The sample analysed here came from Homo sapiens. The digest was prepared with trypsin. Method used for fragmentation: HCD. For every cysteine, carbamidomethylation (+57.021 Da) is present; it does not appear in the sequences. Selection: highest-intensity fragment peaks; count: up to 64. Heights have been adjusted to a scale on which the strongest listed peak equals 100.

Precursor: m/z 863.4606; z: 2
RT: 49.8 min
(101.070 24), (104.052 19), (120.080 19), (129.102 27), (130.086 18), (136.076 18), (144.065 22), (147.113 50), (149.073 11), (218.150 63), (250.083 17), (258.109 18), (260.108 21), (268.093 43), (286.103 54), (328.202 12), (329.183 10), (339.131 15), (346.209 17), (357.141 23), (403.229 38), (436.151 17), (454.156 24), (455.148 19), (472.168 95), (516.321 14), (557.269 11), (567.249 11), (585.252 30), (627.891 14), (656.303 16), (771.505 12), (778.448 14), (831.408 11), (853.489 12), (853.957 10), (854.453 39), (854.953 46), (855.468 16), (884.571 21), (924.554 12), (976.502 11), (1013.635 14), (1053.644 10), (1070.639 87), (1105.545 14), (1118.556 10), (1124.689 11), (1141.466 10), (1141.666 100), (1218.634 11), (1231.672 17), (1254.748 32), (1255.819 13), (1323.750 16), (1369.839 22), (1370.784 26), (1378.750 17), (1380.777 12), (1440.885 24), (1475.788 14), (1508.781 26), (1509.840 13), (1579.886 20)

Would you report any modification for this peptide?
Yep: acetylation on the N-terminus.

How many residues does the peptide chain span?
It has 16 residues.

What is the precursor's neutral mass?
1724.907 Da, where the mass equals 2 times (m/z − 1.00728).

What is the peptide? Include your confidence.
(ac)-ENADLAGELRVLGQAK
Estimated confidence: 0.99

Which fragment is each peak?
y(1)+ 147.113
y(2)+ 218.150
y(3)+ 346.209
y(4)+ 403.229
y(5)+ 516.321
y(8)+ 884.571
y(10)+ 1070.639
y(11)+ 1141.666
y(12)+ 1254.748
y(12)++ 627.891
b(2)+ 286.103
b(3)+ 357.141
b(4)+ 472.168
b(5)+ 585.252
b(14)+ 1508.781
y(1)-H2O+ 129.102
y(1)-NH3+ 130.086
y(3)-NH3+ 329.183
b(2)-H2O+ 268.093
b(3)-H2O+ 339.131
b(4)-H2O+ 454.156
b(4)-NH3+ 455.148
b(5)-H2O+ 567.249
a(1)+ 144.065
a(2)+ 258.109
precursor-H2O++ 854.453
precursor-NH3++ 854.953
imm(Q) 101.070

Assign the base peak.
The ion y(11)+ accounts for m/z 1141.666: the last 11 residues (AGELRVLGQAK), charge 1+.

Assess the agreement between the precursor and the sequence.
Theoretical m/z = 863.4601, thus error = +0.5 ppm.

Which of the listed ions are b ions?
b2, b3, b4, b5 and b14.